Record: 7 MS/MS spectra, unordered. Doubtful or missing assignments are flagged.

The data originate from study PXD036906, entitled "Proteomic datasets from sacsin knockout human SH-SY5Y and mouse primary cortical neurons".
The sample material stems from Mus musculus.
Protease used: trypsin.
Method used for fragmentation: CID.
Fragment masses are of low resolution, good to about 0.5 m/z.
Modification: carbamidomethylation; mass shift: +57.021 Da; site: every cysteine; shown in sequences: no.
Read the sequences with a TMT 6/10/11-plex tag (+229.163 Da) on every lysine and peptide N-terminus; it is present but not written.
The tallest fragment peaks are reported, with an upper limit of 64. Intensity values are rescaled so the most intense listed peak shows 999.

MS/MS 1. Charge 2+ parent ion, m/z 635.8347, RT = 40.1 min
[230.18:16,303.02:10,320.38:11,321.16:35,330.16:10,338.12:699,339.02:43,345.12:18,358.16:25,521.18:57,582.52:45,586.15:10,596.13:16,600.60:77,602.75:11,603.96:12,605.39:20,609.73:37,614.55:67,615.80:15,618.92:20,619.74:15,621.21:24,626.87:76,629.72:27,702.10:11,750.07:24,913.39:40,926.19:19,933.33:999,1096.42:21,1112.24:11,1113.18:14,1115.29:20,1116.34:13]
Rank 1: QYPLSDYR, probability 90%
Mass error: -0.6 ppm
Share of listed intensity explained: 76%
Bond coverage: 4 of 7
Precursor neutral mass: 1269.655 Da
Residues the ladder does not order: P3-D6
Annotated peaks:
[230.18:16 [unassigned],303.02:10 [unassigned],320.38:11 [unassigned],321.16:35 [y2-NH3+],330.16:10 [a1+],338.12:699 [y2+],339.02:43 [unassigned],345.12:18 [unassigned],358.16:25 [b1+],521.18:57 [b2+],582.52:45 [unassigned],586.15:10 [unassigned],596.13:16 [unassigned],600.60:77 [unassigned],602.75:11 [unassigned],603.96:12 [unassigned],605.39:20 [unassigned],609.73:37 [unassigned],614.55:67 [unassigned],615.80:15 [unassigned],618.92:20 [unassigned],619.74:15 [unassigned],621.21:24 [unassigned],626.87:76 [parent-H2O++],629.72:27 [unassigned],702.10:11 [unassigned],750.07:24 [unassigned],913.39:40 [y7+],926.19:19 [unassigned],933.33:999 [b6+],1096.42:21 [b7+],1112.24:11 [unassigned],1113.18:14 [unassigned],1115.29:20 [unassigned],1116.34:13 [unassigned]]

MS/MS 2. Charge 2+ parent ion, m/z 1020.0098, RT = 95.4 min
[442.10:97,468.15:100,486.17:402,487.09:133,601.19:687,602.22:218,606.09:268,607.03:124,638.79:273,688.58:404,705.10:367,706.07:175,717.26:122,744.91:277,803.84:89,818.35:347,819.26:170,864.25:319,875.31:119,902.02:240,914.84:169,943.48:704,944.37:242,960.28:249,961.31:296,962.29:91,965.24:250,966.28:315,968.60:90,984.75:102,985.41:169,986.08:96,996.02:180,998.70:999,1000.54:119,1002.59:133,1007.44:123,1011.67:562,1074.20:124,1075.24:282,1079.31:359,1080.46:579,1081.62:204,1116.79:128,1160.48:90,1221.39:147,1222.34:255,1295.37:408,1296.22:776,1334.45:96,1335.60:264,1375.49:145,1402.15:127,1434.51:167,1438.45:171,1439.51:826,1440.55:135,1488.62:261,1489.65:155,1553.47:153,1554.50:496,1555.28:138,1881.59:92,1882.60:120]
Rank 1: SCEVLFNPFDDITPR, probability 99%
Mass error: +0.9 ppm
Share of listed intensity explained: 32%
Bond coverage: 7 of 14
Precursor neutral mass: 2038.005 Da
Residues the ladder does not order: S1-E3, P8-D10, I12-R15
Annotated peaks:
[442.10:97 [unassigned],468.15:100 [y4-H2O+],486.17:402 [y4+],487.09:133 [y4+ 13C],601.19:687 [y5+],602.22:218 [y5+ 13C],606.09:268 [b3+],607.03:124 [b3+ 13C],638.79:273 [unassigned],688.58:404 [unassigned],705.10:367 [b4+],706.07:175 [b4+ 13C],717.26:122 [y12++],744.91:277 [unassigned],803.84:89 [unassigned],818.35:347 [b5+],819.26:170 [b5+ 13C],864.25:319 [unassigned],875.31:119 [unassigned],902.02:240 [unassigned],914.84:169 [unassigned],943.48:704 [unassigned],944.37:242 [unassigned],960.28:249 [y8+],961.31:296 [unassigned],962.29:91 [unassigned],965.24:250 [b6+],966.28:315 [unassigned],968.60:90 [unassigned],984.75:102 [unassigned],985.41:169 [unassigned],986.08:96 [unassigned],996.02:180 [unassigned],998.70:999 [unassigned],1000.54:119 [unassigned],1002.59:133 [unassigned],1007.44:123 [unassigned],1011.67:562 [parent-NH3++],1074.20:124 [y9+],1075.24:282 [unassigned],1079.31:359 [b7+],1080.46:579 [unassigned],1081.62:204 [unassigned],1116.79:128 [unassigned],1160.48:90 [unassigned],1221.39:147 [y10+],1222.34:255 [unassigned],1295.37:408 [unassigned],1296.22:776 [unassigned],1334.45:96 [y11+],1335.60:264 [unassigned],1375.49:145 [unassigned],1402.15:127 [unassigned],1434.51:167 [unassigned],1438.45:171 [b10+],1439.51:826 [unassigned],1440.55:135 [unassigned],1488.62:261 [unassigned],1489.65:155 [unassigned],1553.47:153 [b11+],1554.50:496 [unassigned],1555.28:138 [unassigned],1881.59:92 [unassigned],1882.60:120 [unassigned]]

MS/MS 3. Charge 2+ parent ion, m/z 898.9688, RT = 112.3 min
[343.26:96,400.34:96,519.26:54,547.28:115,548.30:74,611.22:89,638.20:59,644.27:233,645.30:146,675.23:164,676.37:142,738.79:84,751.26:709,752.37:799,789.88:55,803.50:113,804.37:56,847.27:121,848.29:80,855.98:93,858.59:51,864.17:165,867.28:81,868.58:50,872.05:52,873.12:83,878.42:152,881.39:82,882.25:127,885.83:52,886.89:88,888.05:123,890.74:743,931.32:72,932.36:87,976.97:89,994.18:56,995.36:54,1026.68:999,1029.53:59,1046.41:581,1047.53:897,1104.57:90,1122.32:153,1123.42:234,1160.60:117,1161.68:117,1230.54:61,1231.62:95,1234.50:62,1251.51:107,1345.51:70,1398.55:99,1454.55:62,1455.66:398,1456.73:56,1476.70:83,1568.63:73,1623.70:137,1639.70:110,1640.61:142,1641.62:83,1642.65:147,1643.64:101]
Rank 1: LGFQGAQDLANMFR, probability 99%
Mass error: -0.7 ppm
Share of listed intensity explained: 30%
Bond coverage: 9 of 13
Precursor neutral mass: 1795.923 Da
Residues the ladder does not order: G5-A6, N11-R14
Annotated peaks:
[343.26:96 [b1+],400.34:96 [b2+],519.26:54 [a3+],547.28:115 [b3+],548.30:74 [unassigned],611.22:89 [unassigned],638.20:59 [y5+],644.27:233 [unassigned],645.30:146 [unassigned],675.23:164 [b4+],676.37:142 [unassigned],738.79:84 [unassigned],751.26:709 [y6+],752.37:799 [unassigned],789.88:55 [unassigned],803.50:113 [b6+],804.37:56 [b6+ 13C],847.27:121 [unassigned],848.29:80 [unassigned],855.98:93 [unassigned],858.59:51 [unassigned],864.17:165 [unassigned],867.28:81 [unassigned],868.58:50 [unassigned],872.05:52 [unassigned],873.12:83 [unassigned],878.42:152 [unassigned],881.39:82 [unassigned],882.25:127 [unassigned],885.83:52 [unassigned],886.89:88 [unassigned],888.05:123 [unassigned],890.74:743 [parent-NH3++],931.32:72 [b7+],932.36:87 [unassigned],976.97:89 [unassigned],994.18:56 [y8+],995.36:54 [unassigned],1026.68:999 [unassigned],1029.53:59 [b8-NH3+],1046.41:581 [b8+],1047.53:897 [unassigned],1104.57:90 [unassigned],1122.32:153 [y10+],1123.42:234 [unassigned],1160.60:117 [unassigned],1161.68:117 [unassigned],1230.54:61 [b10+],1231.62:95 [unassigned],1234.50:62 [unassigned],1251.51:107 [unassigned],1345.51:70 [unassigned],1398.55:99 [unassigned],1454.55:62 [y13+],1455.66:398 [unassigned],1456.73:56 [unassigned],1476.70:83 [unassigned],1568.63:73 [unassigned],1623.70:137 [unassigned],1639.70:110 [unassigned],1640.61:142 [unassigned],1641.62:83 [unassigned],1642.65:147 [unassigned],1643.64:101 [unassigned]]

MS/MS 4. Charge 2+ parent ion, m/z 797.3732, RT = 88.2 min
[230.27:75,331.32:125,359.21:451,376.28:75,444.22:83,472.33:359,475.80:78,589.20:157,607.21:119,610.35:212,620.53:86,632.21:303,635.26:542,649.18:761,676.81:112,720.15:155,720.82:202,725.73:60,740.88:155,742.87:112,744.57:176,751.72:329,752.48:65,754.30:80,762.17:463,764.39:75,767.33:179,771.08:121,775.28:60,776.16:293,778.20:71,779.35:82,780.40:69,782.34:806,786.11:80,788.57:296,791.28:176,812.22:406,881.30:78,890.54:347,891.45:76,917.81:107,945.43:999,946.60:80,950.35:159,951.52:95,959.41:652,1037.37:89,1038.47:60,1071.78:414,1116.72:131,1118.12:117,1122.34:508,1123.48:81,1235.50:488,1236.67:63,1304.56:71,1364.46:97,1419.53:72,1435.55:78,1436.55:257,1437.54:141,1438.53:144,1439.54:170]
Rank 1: ELYFYPGCCR, probability 99%
Mass error: -0.0 ppm
Share of listed intensity explained: 53%
Bond coverage: 6 of 9
Precursor neutral mass: 1592.732 Da
Residues the ladder does not order: P6-C9
Annotated peaks:
[230.27:75 [unassigned],331.32:125 [unassigned],359.21:451 [b1+],376.28:75 [unassigned],444.22:83 [a2+],472.33:359 [b2+],475.80:78 [unassigned],589.20:157 [unassigned],607.21:119 [a3+],610.35:212 [unassigned],620.53:86 [unassigned],632.21:303 [y5-NH3+],635.26:542 [b3+],649.18:761 [y5+],676.81:112 [unassigned],720.15:155 [unassigned],720.82:202 [unassigned],725.73:60 [unassigned],740.88:155 [unassigned],742.87:112 [unassigned],744.57:176 [unassigned],751.72:329 [unassigned],752.48:65 [unassigned],754.30:80 [a4+],762.17:463 [unassigned],764.39:75 [b4-H2O+],767.33:179 [unassigned],771.08:121 [unassigned],775.28:60 [unassigned],776.16:293 [unassigned],778.20:71 [unassigned],779.35:82 [unassigned],780.40:69 [unassigned],782.34:806 [b4+],786.11:80 [unassigned],788.57:296 [parent-H2O++],791.28:176 [unassigned],812.22:406 [y6+],881.30:78 [unassigned],890.54:347 [unassigned],891.45:76 [unassigned],917.81:107 [unassigned],945.43:999 [b5+],946.60:80 [b5+ 13C],950.35:159 [unassigned],951.52:95 [unassigned],959.41:652 [y7+],1037.37:89 [unassigned],1038.47:60 [unassigned],1071.78:414 [unassigned],1116.72:131 [unassigned],1118.12:117 [unassigned],1122.34:508 [y8+],1123.48:81 [y8+ 13C],1235.50:488 [y9+],1236.67:63 [y9+ 13C],1304.56:71 [unassigned],1364.46:97 [unassigned],1419.53:72 [b9+],1435.55:78 [unassigned],1436.55:257 [unassigned],1437.54:141 [unassigned],1438.53:144 [unassigned],1439.54:170 [unassigned]]

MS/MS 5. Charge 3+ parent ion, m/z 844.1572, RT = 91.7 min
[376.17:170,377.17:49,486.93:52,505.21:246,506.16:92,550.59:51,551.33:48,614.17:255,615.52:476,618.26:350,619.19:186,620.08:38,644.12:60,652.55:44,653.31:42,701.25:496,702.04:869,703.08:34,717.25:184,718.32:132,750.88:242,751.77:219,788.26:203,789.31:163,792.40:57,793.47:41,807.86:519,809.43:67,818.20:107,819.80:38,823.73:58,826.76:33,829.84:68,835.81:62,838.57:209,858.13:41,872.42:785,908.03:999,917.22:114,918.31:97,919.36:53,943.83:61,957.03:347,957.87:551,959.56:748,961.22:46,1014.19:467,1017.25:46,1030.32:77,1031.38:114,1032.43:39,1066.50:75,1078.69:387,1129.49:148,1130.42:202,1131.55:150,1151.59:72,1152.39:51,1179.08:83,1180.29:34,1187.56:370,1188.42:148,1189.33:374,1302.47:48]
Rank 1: GIVDKEEGDVLEAVLEK, probability 99%
Mass error: -0.5 ppm
Share of listed intensity explained: 36%
Bond coverage: 10 of 16
Precursor neutral mass: 2529.450 Da
Residues the ladder does not order: G1-I2, V3-E7, G8-D9
Annotated peaks:
[376.17:170 [y1+],377.17:49 [y1+ 13C],486.93:52 [unassigned],505.21:246 [y2+],506.16:92 [y2+ 13C],550.59:51 [unassigned],551.33:48 [unassigned],614.17:255 [unassigned],615.52:476 [b7++],618.26:350 [y3+],619.19:186 [y3+ 13C],620.08:38 [unassigned],644.12:60 [unassigned],652.55:44 [unassigned],653.31:42 [unassigned],701.25:496 [b9++],702.04:869 [unassigned],703.08:34 [unassigned],717.25:184 [y4+],718.32:132 [unassigned],750.88:242 [b10++],751.77:219 [unassigned],788.26:203 [y5+],789.31:163 [unassigned],792.40:57 [unassigned],793.47:41 [unassigned],807.86:519 [b11++],809.43:67 [unassigned],818.20:107 [unassigned],819.80:38 [unassigned],823.73:58 [unassigned],826.76:33 [unassigned],829.84:68 [unassigned],835.81:62 [unassigned],838.57:209 [unassigned],858.13:41 [unassigned],872.42:785 [b12++],908.03:999 [unassigned],917.22:114 [unassigned],918.31:97 [unassigned],919.36:53 [unassigned],943.83:61 [unassigned],957.03:347 [b14++],957.87:551 [unassigned],959.56:748 [unassigned],961.22:46 [unassigned],1014.19:467 [unassigned],1017.25:46 [unassigned],1030.32:77 [unassigned],1031.38:114 [unassigned],1032.43:39 [unassigned],1066.50:75 [y15++],1078.69:387 [unassigned],1129.49:148 [y8+],1130.42:202 [unassigned],1131.55:150 [unassigned],1151.59:72 [unassigned],1152.39:51 [unassigned],1179.08:83 [unassigned],1180.29:34 [unassigned],1187.56:370 [unassigned],1188.42:148 [unassigned],1189.33:374 [unassigned],1302.47:48 [unassigned]]

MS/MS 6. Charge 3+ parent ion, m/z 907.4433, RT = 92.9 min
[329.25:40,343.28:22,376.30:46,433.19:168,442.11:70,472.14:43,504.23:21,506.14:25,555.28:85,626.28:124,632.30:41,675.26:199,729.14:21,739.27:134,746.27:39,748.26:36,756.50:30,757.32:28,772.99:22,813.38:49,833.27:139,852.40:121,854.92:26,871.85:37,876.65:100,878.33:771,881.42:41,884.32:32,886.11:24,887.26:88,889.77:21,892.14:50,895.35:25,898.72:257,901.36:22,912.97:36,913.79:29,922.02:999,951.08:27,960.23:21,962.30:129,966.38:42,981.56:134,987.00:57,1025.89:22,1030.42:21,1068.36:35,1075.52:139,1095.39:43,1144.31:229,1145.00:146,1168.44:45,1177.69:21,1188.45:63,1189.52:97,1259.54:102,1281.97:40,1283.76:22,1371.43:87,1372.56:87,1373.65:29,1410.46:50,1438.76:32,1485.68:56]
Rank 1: IYWADAREDYIEFASLDGSNR, probability 99%
Mass error: -0.0 ppm
Share of listed intensity explained: 53%
Bond coverage: 9 of 20
Precursor neutral mass: 2719.308 Da
Residues the ladder does not order: W3-D5, A6-D9, Y10-I11, F13-A14, L16-D17, G18-R21
Annotated peaks:
[329.25:40 [unassigned],343.28:22 [b1+],376.30:46 [unassigned],433.19:168 [y4+],442.11:70 [unassigned],472.14:43 [unassigned],504.23:21 [unassigned],506.14:25 [b2+],555.28:85 [unassigned],626.28:124 [unassigned],632.30:41 [unassigned],675.26:199 [b9++],729.14:21 [unassigned],739.27:134 [y19+++],746.27:39 [unassigned],748.26:36 [y7+],756.50:30 [unassigned],757.32:28 [unassigned],772.99:22 [unassigned],813.38:49 [b11++],833.27:139 [unassigned],852.40:121 [unassigned],854.92:26 [unassigned],871.85:37 [unassigned],876.65:100 [unassigned],878.33:771 [b5+],881.42:41 [unassigned],884.32:32 [unassigned],886.11:24 [unassigned],887.26:88 [unassigned],889.77:21 [unassigned],892.14:50 [unassigned],895.35:25 [unassigned],898.72:257 [unassigned],901.36:22 [unassigned],912.97:36 [unassigned],913.79:29 [unassigned],922.02:999 [y16++],951.08:27 [unassigned],960.23:21 [unassigned],962.30:129 [unassigned],966.38:42 [y9+],981.56:134 [unassigned],987.00:57 [b14++],1025.89:22 [unassigned],1030.42:21 [b15++],1068.36:35 [unassigned],1075.52:139 [unassigned],1095.39:43 [y10+],1144.31:229 [b17++],1145.00:146 [unassigned],1168.44:45 [unassigned],1177.69:21 [unassigned],1188.45:63 [unassigned],1189.52:97 [y20++],1259.54:102 [unassigned],1281.97:40 [unassigned],1283.76:22 [unassigned],1371.43:87 [y12+],1372.56:87 [y12+ 13C],1373.65:29 [unassigned],1410.46:50 [unassigned],1438.76:32 [unassigned],1485.68:56 [unassigned]]

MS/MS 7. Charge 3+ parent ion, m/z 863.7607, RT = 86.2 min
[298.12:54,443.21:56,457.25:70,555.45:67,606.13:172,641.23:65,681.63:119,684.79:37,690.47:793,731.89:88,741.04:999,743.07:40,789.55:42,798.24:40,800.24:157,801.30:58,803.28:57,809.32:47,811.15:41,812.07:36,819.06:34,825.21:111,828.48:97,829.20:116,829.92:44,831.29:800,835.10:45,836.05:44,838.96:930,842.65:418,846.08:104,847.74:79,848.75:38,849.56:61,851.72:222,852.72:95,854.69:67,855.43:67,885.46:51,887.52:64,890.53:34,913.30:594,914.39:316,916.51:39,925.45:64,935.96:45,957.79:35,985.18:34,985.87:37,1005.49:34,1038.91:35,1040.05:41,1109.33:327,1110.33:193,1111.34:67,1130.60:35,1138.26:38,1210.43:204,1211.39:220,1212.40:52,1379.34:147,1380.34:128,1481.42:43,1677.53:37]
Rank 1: NAAGEAGLPVTPGSGPWGSAAS[Phospho]LGR, probability 60%; else NAAGEAGLPVTPGSGPWGS[Phospho]AASLGR, probability 30%
The doubt is over which residue is modified.
Precursor neutral mass: 2588.260 Da
Annotated peaks under the best match:
[298.12:54 [unassigned],443.21:56 [unassigned],457.25:70 [unassigned],555.45:67 [unassigned],606.13:172 [b11++],641.23:65 [y14-H3PO4++],681.63:119 [y14-NH3++ or y14-H2O++],684.79:37 [unassigned],690.47:793 [y14++],731.89:88 [y15-H2O++],741.04:999 [y7+],743.07:40 [b6+],789.55:42 [unassigned],798.24:40 [y8+],800.24:157 [b7+],801.30:58 [b7+ 13C],803.28:57 [b16++],809.32:47 [unassigned],811.15:41 [unassigned],812.07:36 [unassigned],819.06:34 [unassigned],825.21:111 [unassigned],828.48:97 [unassigned],829.20:116 [unassigned],829.92:44 [unassigned],831.29:800 [parent-H3PO4+++],835.10:45 [unassigned],836.05:44 [unassigned],838.96:930 [y17++],842.65:418 [unassigned],846.08:104 [y18-H3PO4++],847.74:79 [unassigned],848.75:38 [unassigned],849.56:61 [unassigned],851.72:222 [unassigned],852.72:95 [unassigned],854.69:67 [unassigned],855.43:67 [unassigned],885.46:51 [unassigned],887.52:64 [unassigned],890.53:34 [unassigned],913.30:594 [b8+],914.39:316 [b8+ 13C],916.51:39 [unassigned],925.45:64 [unassigned],935.96:45 [unassigned],957.79:35 [unassigned],985.18:34 [unassigned],985.87:37 [unassigned],1005.49:34 [unassigned],1038.91:35 [y23-H3PO4++],1040.05:41 [unassigned],1109.33:327 [b10+],1110.33:193 [b10+ 13C],1111.34:67 [unassigned],1130.60:35 [b23-H3PO4++],1138.26:38 [y11+],1210.43:204 [b11+],1211.39:220 [unassigned],1212.40:52 [unassigned],1379.34:147 [y14+],1380.34:128 [y14+ 13C],1481.42:43 [y16-H3PO4+],1677.53:37 [unassigned]]